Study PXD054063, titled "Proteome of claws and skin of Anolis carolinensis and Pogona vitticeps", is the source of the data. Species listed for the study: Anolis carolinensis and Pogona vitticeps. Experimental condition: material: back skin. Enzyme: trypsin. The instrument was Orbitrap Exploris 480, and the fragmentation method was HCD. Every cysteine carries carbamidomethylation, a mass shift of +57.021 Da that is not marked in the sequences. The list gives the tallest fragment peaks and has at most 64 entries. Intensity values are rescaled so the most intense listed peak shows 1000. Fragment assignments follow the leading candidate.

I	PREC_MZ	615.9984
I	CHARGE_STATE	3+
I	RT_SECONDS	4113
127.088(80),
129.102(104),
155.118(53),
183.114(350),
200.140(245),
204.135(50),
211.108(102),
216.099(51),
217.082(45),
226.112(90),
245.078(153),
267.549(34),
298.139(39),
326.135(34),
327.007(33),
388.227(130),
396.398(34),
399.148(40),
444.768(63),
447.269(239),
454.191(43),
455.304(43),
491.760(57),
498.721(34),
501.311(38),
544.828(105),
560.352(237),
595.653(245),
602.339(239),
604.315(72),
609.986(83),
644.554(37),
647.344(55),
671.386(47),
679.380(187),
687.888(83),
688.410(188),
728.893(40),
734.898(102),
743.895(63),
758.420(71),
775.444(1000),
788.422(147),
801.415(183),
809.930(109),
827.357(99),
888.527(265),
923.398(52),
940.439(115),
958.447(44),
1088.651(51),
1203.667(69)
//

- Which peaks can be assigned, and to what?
  204.135: y2 +GK | 447.269: y4 +SR | 560.352: y5 +L | 688.410: y6 +Q | 775.444: y7 +S | 388.227: y7++ | 888.527: y8 +I | 444.768: y8++ | 501.311: y9++ +L | 1088.651: y10 +S | 544.828: y10++ | 1203.667: y11 +D | 602.339: y11++ | 687.888: y12++ +K(carb) | 809.930: y14++ +DE | 958.447: b8 | 129.102: y1-H2O | 671.386: y6-NH3 | 758.420: y7-NH3 | 679.380: y12-NH3++ | 743.895: y13-NH3++ | 801.415: y14-NH3++ | 211.108: b2-NH3 | 326.135: b3-NH3 | 454.191: b4-H2O | 827.357: b7-H2O | 940.439: b8-H2O | 200.140: a2 | 609.986: precursor-H2O+++ | 216.099: internal SQ | 217.082: internal DE-CO | 245.078: internal DE

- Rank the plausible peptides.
  QVDEK(carb)DSLISQLSRGK - good

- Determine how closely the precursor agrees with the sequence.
  Against the calculated m/z of 615.9937, the error is +7.7 ppm.

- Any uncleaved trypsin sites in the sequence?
  Missed sites: 1, after R14.

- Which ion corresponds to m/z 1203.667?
  mz=1203.667; ion=y11; description=the last 11 residues (DSLISQLSRGK), charge 1+